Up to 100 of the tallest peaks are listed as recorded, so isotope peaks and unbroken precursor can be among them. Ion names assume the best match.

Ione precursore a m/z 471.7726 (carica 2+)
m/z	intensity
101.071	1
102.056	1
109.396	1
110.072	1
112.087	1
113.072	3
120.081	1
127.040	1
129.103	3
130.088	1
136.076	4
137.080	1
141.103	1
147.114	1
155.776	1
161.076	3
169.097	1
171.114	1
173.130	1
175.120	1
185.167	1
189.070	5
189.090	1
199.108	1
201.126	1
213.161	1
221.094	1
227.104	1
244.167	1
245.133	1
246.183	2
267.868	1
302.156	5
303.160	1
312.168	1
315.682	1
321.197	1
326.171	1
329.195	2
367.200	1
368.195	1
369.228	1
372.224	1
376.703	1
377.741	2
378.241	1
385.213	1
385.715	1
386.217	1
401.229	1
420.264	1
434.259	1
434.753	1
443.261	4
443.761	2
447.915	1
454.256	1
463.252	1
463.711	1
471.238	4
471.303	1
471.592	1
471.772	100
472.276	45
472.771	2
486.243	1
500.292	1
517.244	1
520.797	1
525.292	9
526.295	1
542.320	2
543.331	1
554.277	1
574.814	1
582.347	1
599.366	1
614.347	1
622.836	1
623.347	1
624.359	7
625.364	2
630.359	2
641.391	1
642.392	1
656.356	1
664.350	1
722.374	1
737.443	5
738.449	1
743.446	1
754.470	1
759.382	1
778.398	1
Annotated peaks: y3 at 329.195 | y5 at 542.320 | y6 at 641.391 | y6 2+ at 321.197 | y7 at 754.470 | y7 2+ at 377.741 | y8 2+ at 443.261 | b2 at 189.070 | b3 at 302.156 | b4 at 401.229 | b6 at 614.347 | b8 2+ at 434.259 | y3-NH3 at 312.168 | y5-NH3 at 525.292 | y6-NH3 at 624.359 | y7-NH3 at 737.443 | y7-NH3 2+ at 369.228 | y8-NH3 2+ at 434.753 | a2 at 161.076 | p-NH3 2+ at 463.252 | p 2+ at 471.772 | int. LV-CO at 185.167 | int. LV at 213.161 | int. ML at 245.133 | imm R-NH3 at 112.087 | b3 iso1 at 303.160 | y7 2+ iso1 at 378.241 | y8 2+ iso1 at 443.761 | p 2+ iso1 at 472.276 | y5-NH3 iso1 at 526.295 | y6-NH3 iso1 at 625.364 | y6 iso1 at 642.392 | y7-NH3 iso1 at 738.449
Likeliest peptide: GMLVGRPRG [99%]
Calculated monoisotopic mass: 941.5229 Da
Mass error: +8.2 ppm
Share of listed intensity explained: 79%
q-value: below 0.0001
Observed mass: 941.531 Da

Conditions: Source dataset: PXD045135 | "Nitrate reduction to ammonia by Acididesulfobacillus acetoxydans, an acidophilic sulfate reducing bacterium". Species: Acididesulfobacillus acetoxydans. Recorded for this sample: strain: DSM 29876; material: cells; medium: anoxic basal medium with glycerol and yeast extract; time: mid-exponential phase; treatment: nitrate as electron acceptor (20 mM nitrate). enzyme=trypsin. The peptide ions were fragmented by HCD; the mass spectrometer was Orbitrap Exploris 480.